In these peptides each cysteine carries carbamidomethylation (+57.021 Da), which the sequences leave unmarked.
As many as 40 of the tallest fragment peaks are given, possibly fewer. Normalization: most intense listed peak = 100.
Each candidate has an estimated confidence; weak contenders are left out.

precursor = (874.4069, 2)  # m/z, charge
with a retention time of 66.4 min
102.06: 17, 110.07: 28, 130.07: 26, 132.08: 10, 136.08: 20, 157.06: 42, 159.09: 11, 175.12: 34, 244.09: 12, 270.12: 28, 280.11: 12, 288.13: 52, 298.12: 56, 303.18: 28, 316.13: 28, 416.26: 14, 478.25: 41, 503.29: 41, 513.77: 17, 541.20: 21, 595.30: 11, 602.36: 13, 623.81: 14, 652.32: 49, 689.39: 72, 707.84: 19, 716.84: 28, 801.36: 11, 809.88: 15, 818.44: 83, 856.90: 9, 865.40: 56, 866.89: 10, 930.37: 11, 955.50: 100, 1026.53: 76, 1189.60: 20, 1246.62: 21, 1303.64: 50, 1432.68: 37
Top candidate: EWEGGYAHESVSLGAR (99%)
Elemental formula: C76H110N22O26
Monoisotopic mass: 1746.7962 Da
Precursor error: +1.8 ppm
Share of listed intensity explained: 88%
Residues whose order the peaks leave open: G14-A15
What each peak is:
  102.06 a1
  110.07 Imm-H
  136.08 Imm-Y
  159.09 Imm-W
  175.12 y1
  244.09 int(EGG)
  288.13 a2
  298.12 b2-18
  303.18 y3
  316.13 b2
  416.26 y4
  478.25 y9^2
  503.29 y5
  513.77 y10^2
  541.20 b5-18
  595.30 y11^2
  602.36 y6
  623.81 y12^2
  652.32 y13^2
  689.39 y7
  707.84 y14-18^2
  716.84 y14^2
  809.88 y15^2
  818.44 y8
  865.40 prec-18^2
  930.37 b8
  955.50 y9
  1026.53 y10
  1189.60 y11
  1246.62 y12
  1303.64 y13
  1432.68 y14

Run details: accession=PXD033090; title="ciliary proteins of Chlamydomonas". The material is from Chlamydomonas reinhardtii. The sample: strain: 21gr (CC-1690, mt+); genotype: wild type; material: cilia. The proteins underwent trypsin digestion. Which instrument and fragmentation? Q Exactive HF and HCD.